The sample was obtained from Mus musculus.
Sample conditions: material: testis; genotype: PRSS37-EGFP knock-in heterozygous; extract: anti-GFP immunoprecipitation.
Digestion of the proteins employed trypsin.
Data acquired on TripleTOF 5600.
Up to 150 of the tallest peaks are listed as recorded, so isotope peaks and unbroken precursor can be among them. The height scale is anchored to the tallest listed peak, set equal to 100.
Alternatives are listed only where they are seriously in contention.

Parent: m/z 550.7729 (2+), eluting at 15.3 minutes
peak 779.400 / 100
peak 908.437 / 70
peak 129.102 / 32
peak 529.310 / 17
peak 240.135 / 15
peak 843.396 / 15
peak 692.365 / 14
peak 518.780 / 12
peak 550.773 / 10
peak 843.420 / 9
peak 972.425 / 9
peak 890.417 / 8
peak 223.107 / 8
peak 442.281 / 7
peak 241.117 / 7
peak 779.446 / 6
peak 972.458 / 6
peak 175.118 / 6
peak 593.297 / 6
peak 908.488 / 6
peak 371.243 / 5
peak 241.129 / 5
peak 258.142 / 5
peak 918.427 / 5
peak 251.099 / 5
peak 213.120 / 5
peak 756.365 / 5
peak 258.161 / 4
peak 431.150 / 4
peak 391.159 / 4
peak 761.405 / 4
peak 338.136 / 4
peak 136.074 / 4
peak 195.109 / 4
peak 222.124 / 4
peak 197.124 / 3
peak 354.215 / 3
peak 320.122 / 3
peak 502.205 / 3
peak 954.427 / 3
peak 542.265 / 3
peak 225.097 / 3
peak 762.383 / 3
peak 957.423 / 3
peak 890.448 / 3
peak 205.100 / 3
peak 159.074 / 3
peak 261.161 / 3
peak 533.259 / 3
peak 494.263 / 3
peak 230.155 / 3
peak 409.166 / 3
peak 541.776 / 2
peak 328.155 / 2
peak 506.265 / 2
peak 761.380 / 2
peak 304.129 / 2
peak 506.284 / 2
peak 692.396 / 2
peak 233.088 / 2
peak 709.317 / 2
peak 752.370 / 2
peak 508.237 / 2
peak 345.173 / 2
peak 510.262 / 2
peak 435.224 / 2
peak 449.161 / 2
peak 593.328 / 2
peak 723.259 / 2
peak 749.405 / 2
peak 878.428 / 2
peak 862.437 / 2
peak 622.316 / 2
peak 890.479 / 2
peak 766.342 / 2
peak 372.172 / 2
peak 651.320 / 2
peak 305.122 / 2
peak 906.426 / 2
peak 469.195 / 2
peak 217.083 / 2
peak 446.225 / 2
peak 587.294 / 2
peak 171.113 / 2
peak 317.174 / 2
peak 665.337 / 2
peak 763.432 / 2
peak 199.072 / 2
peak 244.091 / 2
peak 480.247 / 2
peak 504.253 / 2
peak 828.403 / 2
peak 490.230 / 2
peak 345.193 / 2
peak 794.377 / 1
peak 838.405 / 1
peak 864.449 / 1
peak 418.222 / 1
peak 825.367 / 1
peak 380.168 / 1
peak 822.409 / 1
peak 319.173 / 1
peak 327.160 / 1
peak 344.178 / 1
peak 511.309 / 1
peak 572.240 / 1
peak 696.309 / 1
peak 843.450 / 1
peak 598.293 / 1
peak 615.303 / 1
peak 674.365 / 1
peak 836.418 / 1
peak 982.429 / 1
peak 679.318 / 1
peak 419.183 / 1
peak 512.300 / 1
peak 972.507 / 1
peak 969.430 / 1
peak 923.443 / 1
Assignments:
175.12: y1
506.27: y4
593.30: y5
756.37: y6
843.40: y7
972.43: y8
258.14: b2
345.17: b3
508.24: b4
779.40: b7
305.12: y2-NH3
692.37: y6-CH4SO
908.44: y8-CH4SO
954.43: y8-H2O
240.14: b2-H2O
241.12: b2-NH3
327.16: b3-H2O
490.23: b4-H2O
761.38: b7-H2O
317.17: a3
542.27: precursor-NH3++
550.77: precursor++
409.17: int(SYSA)
435.22: int(YSAL)
136.07: imm. Y
Candidate: KESYSALM(ox)R
Posterior probability: 0.99
Modifications: oxidation on M8; Chemical formula: C46H77N13O16S; Calculated monoisotopic mass: 1099.5332 Da; Matched intensity: 49%; Bond coverage: 7 of 8; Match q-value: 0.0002; Protein: Plectin (Plec, Q9QXS1); Measured neutral mass: 1099.531 Da; Order not fixed by the main ion series: A6-L7